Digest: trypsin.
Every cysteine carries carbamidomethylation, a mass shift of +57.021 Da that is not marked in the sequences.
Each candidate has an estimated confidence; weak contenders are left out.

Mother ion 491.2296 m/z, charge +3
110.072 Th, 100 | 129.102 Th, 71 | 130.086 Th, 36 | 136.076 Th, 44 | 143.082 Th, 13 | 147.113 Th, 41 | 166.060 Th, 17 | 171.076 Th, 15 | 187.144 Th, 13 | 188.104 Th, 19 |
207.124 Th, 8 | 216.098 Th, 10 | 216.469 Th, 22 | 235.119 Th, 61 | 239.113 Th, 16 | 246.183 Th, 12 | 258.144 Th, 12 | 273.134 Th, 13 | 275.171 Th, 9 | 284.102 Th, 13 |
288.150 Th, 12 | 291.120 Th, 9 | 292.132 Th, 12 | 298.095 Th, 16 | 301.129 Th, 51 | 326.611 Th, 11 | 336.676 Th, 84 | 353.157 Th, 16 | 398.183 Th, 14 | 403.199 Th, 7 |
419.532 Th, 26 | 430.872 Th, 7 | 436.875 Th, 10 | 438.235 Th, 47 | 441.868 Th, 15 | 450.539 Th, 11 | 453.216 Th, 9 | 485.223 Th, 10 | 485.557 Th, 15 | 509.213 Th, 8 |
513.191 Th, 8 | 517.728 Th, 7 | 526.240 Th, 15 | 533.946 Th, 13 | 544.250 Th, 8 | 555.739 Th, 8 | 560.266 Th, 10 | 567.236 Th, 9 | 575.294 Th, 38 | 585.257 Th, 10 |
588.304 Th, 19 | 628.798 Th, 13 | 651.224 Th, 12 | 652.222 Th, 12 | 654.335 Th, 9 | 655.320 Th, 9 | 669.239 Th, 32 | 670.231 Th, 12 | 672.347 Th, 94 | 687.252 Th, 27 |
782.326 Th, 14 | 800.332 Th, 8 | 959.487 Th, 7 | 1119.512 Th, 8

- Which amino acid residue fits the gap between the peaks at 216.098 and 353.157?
  Observed difference: 137.059. Matching residue: histidine (H). Residue mass: 137.059.

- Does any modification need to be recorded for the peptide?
  No modifications to list.

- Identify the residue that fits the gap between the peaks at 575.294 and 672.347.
  The observed gap, 97.053, agrees with the residue mass of proline (P), 97.053.

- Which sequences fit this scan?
  NTHCSSLPHYQK
Chance of being right: 0.99

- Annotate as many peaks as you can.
  147.113  y1
275.171  y2
438.235  y3
575.294  y4
288.150  y4^2
672.347  y5
336.676  y5^2
959.487  y8
560.266  y9^2
628.798  y10^2
419.532  y10^3
453.216  y11^3
216.098  b2
353.157  b3
513.191  b4
687.252  b6
800.332  b7
517.728  b9^2
129.102  y1-H2O
130.086  y1-NH3
258.144  y2-NH3
655.320  y5-NH3
669.239  b6-H2O
670.231  b6-NH3
782.326  b7-H2O
509.213  b9-NH3^2
188.104  a2
485.223  prec-H2O^3
485.557  prec-NH3^3
207.124  int(PH-CO)
235.119  int(PH)
239.113  int(TH)
273.134  int(HY-CO)
292.132  int(YQ)
298.095  int(HC)
301.129  int(HY)
398.183  int(PHY)
526.240  int(PHYQ)
110.072  imm(H)
136.076  imm(Y)